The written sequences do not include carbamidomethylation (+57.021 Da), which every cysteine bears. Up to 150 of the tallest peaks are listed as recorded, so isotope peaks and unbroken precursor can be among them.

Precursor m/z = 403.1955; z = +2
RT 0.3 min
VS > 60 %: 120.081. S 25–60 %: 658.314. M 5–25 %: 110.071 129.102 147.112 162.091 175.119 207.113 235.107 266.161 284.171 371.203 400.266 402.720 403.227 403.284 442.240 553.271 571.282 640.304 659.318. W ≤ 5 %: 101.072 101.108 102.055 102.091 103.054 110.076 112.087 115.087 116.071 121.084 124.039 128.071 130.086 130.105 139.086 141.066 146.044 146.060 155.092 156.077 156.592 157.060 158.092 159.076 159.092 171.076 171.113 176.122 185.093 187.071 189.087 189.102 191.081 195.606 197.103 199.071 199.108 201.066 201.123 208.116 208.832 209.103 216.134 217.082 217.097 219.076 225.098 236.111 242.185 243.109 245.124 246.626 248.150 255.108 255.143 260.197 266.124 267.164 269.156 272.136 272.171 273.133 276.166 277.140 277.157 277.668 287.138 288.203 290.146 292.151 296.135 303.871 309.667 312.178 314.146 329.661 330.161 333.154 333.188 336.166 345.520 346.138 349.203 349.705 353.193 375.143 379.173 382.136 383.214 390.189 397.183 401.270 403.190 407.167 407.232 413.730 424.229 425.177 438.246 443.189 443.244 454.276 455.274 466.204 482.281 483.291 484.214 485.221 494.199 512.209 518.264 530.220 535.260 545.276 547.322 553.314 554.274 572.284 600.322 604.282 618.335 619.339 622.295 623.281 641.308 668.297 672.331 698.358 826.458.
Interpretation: FSEASHK 0.99
Mods: none
Formula: C35H52N10O12
Theoretical neutral mass: 804.3766 Da
Explained intensity: 66%
Cleavages seen: 6 of 6
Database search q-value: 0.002
Protein's organism: Homo sapiens
Precursor neutral mass: 804.376 Da
Annotated peaks:
101.11,immonium K
102.06,immonium E
110.07,immonium H
120.08,immonium F
121.08,immonium F isotope
129.10,y1-H2O+
130.09,y1-NH3+
130.11,y1-H2O+ isotope
141.07,int AS-H2O
147.11,y1+
159.08,int AS
189.09,int SE-CO
197.10,int SH-CO
199.07,int SE-H2O
207.11,a2+
208.12,a2+ isotope
217.08,int SE
217.10,b2-H2O+
225.10,int SH
235.11,b2+
236.11,b2+ isotope
266.16,y2-H2O+
267.16,y2-H2O+ isotope
277.14,y5-H2O++
284.17,y2+
296.14,int ASH
329.66,y6++
330.16,y6++ isotope
346.14,b3-H2O+
353.19,y3-H2O+
371.20,y3+
424.23,y4-H2O+
425.18,int EASH
442.24,y4+
443.24,y4+ isotope
553.27,y5-H2O+
554.27,y5-H2O+ isotope
571.28,y5+
572.28,y5+ isotope
640.30,y6-H2O+
641.31,y6-H2O+ isotope
658.31,y6+
659.32,y6+ isotope

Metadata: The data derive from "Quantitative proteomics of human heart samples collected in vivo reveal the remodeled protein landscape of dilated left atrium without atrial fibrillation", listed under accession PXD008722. Organism: Homo sapiens. The digesting enzyme was trypsin. Acquisition details: instrument Q Exactive, fragmentation HCD.